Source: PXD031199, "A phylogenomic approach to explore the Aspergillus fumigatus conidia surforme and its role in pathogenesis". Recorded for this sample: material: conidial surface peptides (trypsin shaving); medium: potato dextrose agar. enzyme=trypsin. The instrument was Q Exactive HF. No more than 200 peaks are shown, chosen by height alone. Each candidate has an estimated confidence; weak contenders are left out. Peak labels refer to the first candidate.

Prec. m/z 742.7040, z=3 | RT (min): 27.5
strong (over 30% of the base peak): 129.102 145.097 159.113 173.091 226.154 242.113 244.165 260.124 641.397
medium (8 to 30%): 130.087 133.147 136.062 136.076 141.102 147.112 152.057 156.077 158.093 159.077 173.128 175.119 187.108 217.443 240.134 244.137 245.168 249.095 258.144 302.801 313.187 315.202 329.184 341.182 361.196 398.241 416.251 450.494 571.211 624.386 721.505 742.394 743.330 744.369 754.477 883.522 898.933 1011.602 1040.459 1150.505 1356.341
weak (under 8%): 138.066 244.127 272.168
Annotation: 147.112 is y1; 244.165 is y2; 315.202 is y3; 416.251 is y4; 641.397 is y6; 754.477 is y7; 883.522 is y8; 898.933 is y17^2+; 173.091 is b2; 260.124 is b3; 129.102 is y1-H2O; 130.087 is y1-NH3; 226.154 is y2-H2O; 398.241 is y4-H2O; 242.113 is b3-H2O; 341.182 is b4-H2O; 145.097 is a2; 159.077 is internal-AS; 159.113 is internal-SV-CO; 187.108 is internal-SV; 240.134 is internal-ASV-H2O; 258.144 is internal-ASV; 329.184 is internal-ASVA; 245.168 is y2 isotope
Putative peptide: TASVASSTSGDNHQELPKTAPK (confidence 0.99)
Chemical formula: C92H152N28O36
Monoisotopic mass: 2225.0924 Da
Intensity explained: 72%
Bond coverage: 10 of 21
Neutral mass: 2225.090 Da
Residues whose order the peaks leave open: T1-A2, V4-A5, S6-Q14, P17-K18